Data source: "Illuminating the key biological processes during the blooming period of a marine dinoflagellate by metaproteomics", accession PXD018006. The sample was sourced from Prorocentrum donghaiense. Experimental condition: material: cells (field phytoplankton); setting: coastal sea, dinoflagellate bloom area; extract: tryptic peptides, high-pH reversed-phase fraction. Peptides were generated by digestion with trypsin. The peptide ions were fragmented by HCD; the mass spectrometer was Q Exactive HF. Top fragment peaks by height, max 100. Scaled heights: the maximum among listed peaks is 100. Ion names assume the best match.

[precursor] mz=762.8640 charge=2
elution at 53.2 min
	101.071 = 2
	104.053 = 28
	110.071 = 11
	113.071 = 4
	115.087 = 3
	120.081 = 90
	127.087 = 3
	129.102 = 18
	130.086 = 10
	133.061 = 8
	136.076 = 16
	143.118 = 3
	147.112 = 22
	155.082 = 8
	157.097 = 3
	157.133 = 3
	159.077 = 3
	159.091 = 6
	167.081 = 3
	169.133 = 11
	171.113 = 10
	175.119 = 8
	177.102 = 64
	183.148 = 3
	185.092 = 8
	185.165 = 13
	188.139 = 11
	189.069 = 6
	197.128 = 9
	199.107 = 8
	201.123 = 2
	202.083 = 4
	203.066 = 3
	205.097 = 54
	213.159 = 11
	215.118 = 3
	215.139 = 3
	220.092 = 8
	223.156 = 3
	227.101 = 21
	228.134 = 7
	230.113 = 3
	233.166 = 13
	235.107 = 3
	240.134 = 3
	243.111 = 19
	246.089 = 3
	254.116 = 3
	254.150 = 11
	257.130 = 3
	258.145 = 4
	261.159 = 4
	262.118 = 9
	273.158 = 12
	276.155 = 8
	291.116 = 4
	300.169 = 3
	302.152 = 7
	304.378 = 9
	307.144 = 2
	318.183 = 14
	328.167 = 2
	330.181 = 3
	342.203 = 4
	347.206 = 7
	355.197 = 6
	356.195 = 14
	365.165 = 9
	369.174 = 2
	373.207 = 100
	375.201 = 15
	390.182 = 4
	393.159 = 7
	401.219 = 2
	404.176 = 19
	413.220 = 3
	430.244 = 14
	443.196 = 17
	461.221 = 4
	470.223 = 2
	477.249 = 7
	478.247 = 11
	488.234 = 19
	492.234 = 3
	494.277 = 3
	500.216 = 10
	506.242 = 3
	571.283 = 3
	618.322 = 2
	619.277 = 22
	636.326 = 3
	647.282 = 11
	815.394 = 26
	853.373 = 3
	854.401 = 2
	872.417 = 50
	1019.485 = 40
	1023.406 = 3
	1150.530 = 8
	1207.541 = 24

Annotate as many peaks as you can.
147.11 → y1+
276.16 → y2+
373.21 → y3+
488.23 → y4+
619.28 → y5+
815.39 → y7+
872.42 → y8+
1019.49 → y9+
1150.53 → y10+
1207.54 → y11+
205.10 → b2+
318.18 → b3+
375.20 → b4+
506.24 → b5+
129.10 → y1-H2O+
130.09 → y1-NH3+
258.15 → y2-H2O+
355.20 → y3-H2O+
470.22 → y4-H2O+
854.40 → y8-H2O+
300.17 → b3-H2O+
177.10 → a2+
347.21 → a4+
478.25 → a5+
127.09 → GP-CO internal
143.12 → LG-CO internal
155.08 → GP internal
169.13 → PV-CO internal
171.11 → LG internal
189.07 → GM internal
197.13 → PV internal
199.11 → PE-CO internal
227.10 → PE internal
233.17 → FL-CO internal
254.15 → GPV internal
261.16 → FL internal
302.15 → LGM internal
328.17 → PVM internal
393.16 → GMFG internal
401.22 → FGPV internal
443.20 → PVMD internal
104.05 → imm M
120.08 → imm F

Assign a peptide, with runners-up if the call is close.
GFLGMFGPVMDPEK (99%)

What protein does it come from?
Uncharacterized protein (PCOR1329_LOCUS81747, A0ABN9Y1V5, Prorocentrum cordatum), residues 597 to 610 (other genes whose proteins hold it: 1).